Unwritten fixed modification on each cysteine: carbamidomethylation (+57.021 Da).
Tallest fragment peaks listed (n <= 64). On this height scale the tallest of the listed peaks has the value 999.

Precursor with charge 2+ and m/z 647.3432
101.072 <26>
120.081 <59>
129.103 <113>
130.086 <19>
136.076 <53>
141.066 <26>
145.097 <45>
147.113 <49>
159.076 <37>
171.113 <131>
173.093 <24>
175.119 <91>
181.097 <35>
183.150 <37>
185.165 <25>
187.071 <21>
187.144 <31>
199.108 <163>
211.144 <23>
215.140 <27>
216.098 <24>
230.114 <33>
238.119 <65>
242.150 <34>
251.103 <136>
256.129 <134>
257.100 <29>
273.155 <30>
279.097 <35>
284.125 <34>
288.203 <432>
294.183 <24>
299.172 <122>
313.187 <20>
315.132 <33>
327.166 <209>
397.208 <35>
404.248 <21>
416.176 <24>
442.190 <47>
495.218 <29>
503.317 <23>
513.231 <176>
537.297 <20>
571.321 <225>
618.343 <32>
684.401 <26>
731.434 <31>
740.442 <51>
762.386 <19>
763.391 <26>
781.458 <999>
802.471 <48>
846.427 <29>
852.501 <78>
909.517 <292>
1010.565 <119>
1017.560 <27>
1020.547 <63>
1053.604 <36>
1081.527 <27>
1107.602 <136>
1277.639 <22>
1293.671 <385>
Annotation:
* 175.119 = y1
* 288.203 = y2
* 571.321 = y5
* 684.401 = y6
* 781.458 = y7
* 852.501 = y8
* 909.517 = y9
* 1010.565 = y10
* 187.071 = b2
* 284.125 = b3
* 442.190 = b5
* 513.231 = b6
* 495.218 = b6-H2O
* 159.076 = a2
* 256.129 = a3
* 171.113 = PT-CO internal
* 181.097 = PT-H2O internal
* 183.150 = PI-CO internal
* 199.108 = PT internal
* 211.144 = PI internal
* 230.114 = TGA internal
* 327.166 = PTGA internal
* 397.208 = IPAD internal
Best hit: ADPTGAPIPADLR - 0.99
Elemental formula: C56H92N16O19
Error: -0.5 ppm
Intensity explained: 62%
Bond coverage: 9 of 12
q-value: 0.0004
Organism: Sordaria macrospora
Measured neutral mass: 1292.672 Da
Order not shown by the fragments: A1-D2, P9-D11

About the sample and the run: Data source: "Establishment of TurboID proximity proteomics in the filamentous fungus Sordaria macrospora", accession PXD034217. Organism of origin: Sordaria macrospora. Experimental condition: material: mycelium; medium: Sordaria Westergaard's medium with 50 nM biotin and 40 mg/L arginine; time: 4 days growth; treatment: biotin boost 10 µM, 30 min; extract: biotin affinity purification (Strep-Tactin). Proteins were cut into peptides with trypsin. Acquired on Q Exactive HF. These are deconvoluted peaks, so an ion of higher charge, the precursor included, can appear at its 1+ m/z.